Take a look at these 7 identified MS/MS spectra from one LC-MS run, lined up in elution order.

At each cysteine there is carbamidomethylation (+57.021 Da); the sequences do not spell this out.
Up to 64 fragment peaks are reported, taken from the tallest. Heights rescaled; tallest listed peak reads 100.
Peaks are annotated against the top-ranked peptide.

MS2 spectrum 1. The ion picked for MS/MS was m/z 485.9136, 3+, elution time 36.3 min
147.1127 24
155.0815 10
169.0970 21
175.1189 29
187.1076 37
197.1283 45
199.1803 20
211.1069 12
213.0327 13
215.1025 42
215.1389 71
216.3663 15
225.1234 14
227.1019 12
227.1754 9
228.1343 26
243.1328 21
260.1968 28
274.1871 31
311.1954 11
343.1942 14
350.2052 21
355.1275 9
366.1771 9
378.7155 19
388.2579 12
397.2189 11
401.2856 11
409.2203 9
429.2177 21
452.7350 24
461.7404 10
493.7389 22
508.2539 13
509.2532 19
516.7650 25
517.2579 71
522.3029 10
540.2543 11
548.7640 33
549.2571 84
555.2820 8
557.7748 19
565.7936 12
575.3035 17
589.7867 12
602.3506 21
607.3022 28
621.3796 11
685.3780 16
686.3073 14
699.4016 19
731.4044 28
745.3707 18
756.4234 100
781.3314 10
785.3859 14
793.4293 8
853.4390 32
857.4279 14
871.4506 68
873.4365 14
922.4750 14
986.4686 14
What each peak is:
y1 +R	175.1189
y3 +II	401.2856
y5 +HM[+15.9949]	685.3780
y5²⁺	343.1942
y7 +GD	857.4279
y7²⁺	429.2177
y8 +E	986.4686
y8²⁺	493.7389
y10²⁺ +VQ	607.3022
b2 +EI	243.1328
y5-CH4SO	621.3796
y5-CH4SO²⁺	311.1954
y7-CH4SO	793.4293
y7-CH4SO²⁺	397.2189
y8-CH4SO	922.4750
y8-CH4SO²⁺	461.7404
y9-H2O²⁺	548.7640
y9-NH3²⁺	549.2571
y10-CH4SO²⁺	575.3035
b2-H2O	225.1234
a2	215.1389
Best match: EIVQEGDHM[+15.9949]IIR, probability 0.99

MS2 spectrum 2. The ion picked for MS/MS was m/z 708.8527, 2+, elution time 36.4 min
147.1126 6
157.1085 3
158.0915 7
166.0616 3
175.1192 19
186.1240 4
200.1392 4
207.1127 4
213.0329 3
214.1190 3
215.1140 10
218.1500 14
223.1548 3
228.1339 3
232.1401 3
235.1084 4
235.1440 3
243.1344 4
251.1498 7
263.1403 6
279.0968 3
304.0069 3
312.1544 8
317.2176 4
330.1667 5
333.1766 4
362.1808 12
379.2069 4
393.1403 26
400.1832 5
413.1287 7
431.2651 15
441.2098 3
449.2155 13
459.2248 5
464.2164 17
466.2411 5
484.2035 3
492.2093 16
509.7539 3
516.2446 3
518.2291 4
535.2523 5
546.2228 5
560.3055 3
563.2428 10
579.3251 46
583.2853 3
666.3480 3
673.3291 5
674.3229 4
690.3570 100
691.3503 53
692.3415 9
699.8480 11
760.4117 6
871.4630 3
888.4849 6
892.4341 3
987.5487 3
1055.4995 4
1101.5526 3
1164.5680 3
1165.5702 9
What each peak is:
y1 +K	147.1126
y2 +A	218.1500
y3 +D	333.1766
y5 +NI	560.3055
y8 +QTV	888.4849
y9 +V	987.5487
y2-H2O	200.1392
b4-NH3	413.1287
a2	158.0915
parent-H2O²⁺	699.8480
Best match: QGEDVQTVNIDAK, probability 0.90

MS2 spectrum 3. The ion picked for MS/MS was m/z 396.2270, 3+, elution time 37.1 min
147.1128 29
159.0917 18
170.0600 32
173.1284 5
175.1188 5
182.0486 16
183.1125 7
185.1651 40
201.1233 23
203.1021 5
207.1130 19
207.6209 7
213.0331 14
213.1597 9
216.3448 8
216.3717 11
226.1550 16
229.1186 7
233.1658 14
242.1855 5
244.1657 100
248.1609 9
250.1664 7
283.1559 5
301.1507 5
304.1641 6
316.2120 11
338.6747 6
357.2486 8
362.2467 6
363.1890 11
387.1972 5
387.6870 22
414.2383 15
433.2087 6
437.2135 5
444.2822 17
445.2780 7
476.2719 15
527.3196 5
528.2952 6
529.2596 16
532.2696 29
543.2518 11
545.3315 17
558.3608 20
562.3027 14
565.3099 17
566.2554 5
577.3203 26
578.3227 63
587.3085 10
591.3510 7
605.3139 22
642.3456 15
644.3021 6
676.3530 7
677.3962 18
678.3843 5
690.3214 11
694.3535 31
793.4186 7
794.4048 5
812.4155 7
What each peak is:
y1 +K	147.1128
y2 +P	244.1657
y3 +I	357.2486
y4 +S	444.2822
y5 +T	545.3315
b2 +IK	242.1855
b4 +GD	414.2383
b4²⁺	207.6209
b5 +L	527.3196
b6 +D	642.3456
y2-H2O	226.1550
b8-H2O	812.4155
int(KGD)	301.1507
Best match: IKGDLDTSIPK, probability 0.99
Another precursor seems to contribute: TEREQFVEFRDK, 4+, precursor 396.70. Ions: b3 387.1972, y4 565.3099, b5 644.3021, y5 694.3535, y6 793.4186

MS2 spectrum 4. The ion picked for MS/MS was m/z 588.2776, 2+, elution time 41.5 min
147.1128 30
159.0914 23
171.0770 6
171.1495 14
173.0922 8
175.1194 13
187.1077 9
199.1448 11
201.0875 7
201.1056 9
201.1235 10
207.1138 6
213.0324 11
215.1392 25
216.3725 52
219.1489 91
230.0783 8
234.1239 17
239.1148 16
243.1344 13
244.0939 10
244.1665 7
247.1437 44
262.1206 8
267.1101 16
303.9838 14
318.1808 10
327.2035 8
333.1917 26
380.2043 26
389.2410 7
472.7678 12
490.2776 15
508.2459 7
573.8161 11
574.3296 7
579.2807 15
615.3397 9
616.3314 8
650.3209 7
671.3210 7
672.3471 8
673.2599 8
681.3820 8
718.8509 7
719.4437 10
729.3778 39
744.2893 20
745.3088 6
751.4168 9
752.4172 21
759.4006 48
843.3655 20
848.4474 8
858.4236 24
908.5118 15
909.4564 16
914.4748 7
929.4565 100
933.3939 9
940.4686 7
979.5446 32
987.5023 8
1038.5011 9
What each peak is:
y1 +K	147.1128
y2 +W	333.1917
y5 +AAV	574.3296
y8 +DGY	909.4564
y9 +E	1038.5011
b2 +HE	267.1101
b6	673.2599
b7 +A	744.2893
b8 +V	843.3655
a2	239.1148
parent-H2O²⁺	579.2807
immonium W	159.0914
Best match: HEDGYAAVWK, probability 0.99

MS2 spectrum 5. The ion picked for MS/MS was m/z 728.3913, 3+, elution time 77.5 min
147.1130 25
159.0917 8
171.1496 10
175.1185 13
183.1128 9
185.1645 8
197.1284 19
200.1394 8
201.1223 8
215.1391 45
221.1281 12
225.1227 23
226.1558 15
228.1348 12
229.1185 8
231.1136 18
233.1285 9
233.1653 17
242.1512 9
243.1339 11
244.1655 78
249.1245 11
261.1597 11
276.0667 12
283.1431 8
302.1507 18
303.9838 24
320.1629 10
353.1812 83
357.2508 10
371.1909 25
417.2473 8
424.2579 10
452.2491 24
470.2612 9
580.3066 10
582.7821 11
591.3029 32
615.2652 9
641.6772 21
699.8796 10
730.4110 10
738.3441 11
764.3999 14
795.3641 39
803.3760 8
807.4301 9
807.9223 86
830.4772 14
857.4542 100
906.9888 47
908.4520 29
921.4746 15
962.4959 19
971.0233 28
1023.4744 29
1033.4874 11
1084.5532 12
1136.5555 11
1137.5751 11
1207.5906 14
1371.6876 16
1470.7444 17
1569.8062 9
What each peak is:
y1 +K	147.1130
y2 +P	244.1655
y3 +L	357.2508
y12²⁺	699.8796
y13²⁺ +E	764.3999
y14²⁺ +S	807.9223
y15²⁺ +V	857.4542
y16²⁺ +V	906.9888
y17²⁺ +Q	971.0233
b2 +EI	243.1339
b3 +Q	371.1909
b4 +V	470.2612
y2-H2O	226.1558
y17-NH3²⁺	962.4959
b2-H2O	225.1227
b3-H2O	353.1812
b4-H2O	452.2491
a2	215.1391
int(SL-H2O)	183.1128
int(QV-CO)	200.1394
int(SL)	201.1223
int(QV)	228.1348
int(IQ)	242.1512
Best match: EIQVVSEEELQRDSLALPK, probability 0.99

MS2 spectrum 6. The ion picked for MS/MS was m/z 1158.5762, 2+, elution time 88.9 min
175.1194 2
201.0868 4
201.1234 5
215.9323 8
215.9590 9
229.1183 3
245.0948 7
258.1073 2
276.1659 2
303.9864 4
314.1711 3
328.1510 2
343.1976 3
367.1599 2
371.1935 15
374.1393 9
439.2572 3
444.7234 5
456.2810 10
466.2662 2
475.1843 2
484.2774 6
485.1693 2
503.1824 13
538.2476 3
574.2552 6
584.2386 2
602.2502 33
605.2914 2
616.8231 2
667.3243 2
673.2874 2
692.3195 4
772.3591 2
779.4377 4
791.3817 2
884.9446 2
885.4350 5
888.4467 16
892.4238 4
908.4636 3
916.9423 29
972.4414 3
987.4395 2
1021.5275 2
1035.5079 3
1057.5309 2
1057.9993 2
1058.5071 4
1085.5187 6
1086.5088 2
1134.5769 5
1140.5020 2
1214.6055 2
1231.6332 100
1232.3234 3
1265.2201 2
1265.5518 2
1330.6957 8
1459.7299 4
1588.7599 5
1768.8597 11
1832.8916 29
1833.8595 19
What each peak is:
y1 +R	175.1194
y2 +T	276.1659
y6	779.4377
y9 +PEE	1134.5769
y10 +P	1231.6332
y11 +V	1330.6957
y12 +E	1459.7299
y15 +PM[+15.9949]E	1832.8916
y15²⁺	916.9423
b2 +AE	201.0868
b3 +L	314.1711
b4 +G	371.1935
b5 +I	484.2774
b10	1085.5187
y10-NH3	1214.6055
y15-CH4SO²⁺	884.9446
b5-H2O	466.2662
a4	343.1976
a5	456.2810
a10	1057.5309
int(EV-CO)	201.1234
int(EV)	229.1183
int(PM[+15.9949])	245.0948
int(PM[+15.9949]E)	374.1393
int(PM[+15.9949]EE)	503.1824
int(PM[+15.9949]EEV)	602.2502
Best match: AELGIPM[+15.9949]EEVPPEEINYLTR, probability 0.99

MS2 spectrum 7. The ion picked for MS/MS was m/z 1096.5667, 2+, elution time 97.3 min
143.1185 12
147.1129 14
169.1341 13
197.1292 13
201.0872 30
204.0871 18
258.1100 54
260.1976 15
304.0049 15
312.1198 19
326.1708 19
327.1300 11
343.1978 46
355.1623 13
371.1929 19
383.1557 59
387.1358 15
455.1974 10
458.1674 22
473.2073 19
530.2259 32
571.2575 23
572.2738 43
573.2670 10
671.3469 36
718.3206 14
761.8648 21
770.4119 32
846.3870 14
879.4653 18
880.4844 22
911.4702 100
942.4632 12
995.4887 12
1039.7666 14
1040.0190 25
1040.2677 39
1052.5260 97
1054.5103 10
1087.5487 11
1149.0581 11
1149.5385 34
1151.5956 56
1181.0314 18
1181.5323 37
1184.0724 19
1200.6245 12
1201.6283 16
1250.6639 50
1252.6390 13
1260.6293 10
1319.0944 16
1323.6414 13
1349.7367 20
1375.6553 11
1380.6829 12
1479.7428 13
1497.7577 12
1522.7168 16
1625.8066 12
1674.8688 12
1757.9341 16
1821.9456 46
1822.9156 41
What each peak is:
y1 +K	147.1129
y2 +L	260.1976
y8	880.4844
y10 +GD	1052.5260
y11 +V	1151.5956
y12 +V	1250.6639
y13 +V	1349.7367
y15 +EM[+15.9949]	1625.8066
y17 +PV	1821.9456
y17²⁺	911.4702
b2 +AE	201.0872
b3 +G	258.1100
b4 +I	371.1929
b9	942.4632
y14-NH3	1479.7428
y17-CH4SO	1757.9341
y17-CH4SO²⁺	879.4653
a4	343.1978
parent-H2O²⁺	1087.5487
int(PVE)	326.1708
int(PVEM[+15.9949])	473.2073
int(PVEM[+15.9949]V)	572.2738
int(PVEM[+15.9949]VV)	671.3469
Best match: AEGIPVEM[+15.9949]VVVGDDSAFTVLK, probability 0.99

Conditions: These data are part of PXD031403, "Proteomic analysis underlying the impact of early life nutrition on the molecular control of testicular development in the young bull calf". Sample species: Bos taurus. Experimental condition: material: testes parenchyma. The digest was prepared with trypsin. Spectra were acquired by HCD fragmentation; the instrument was Q Exactive.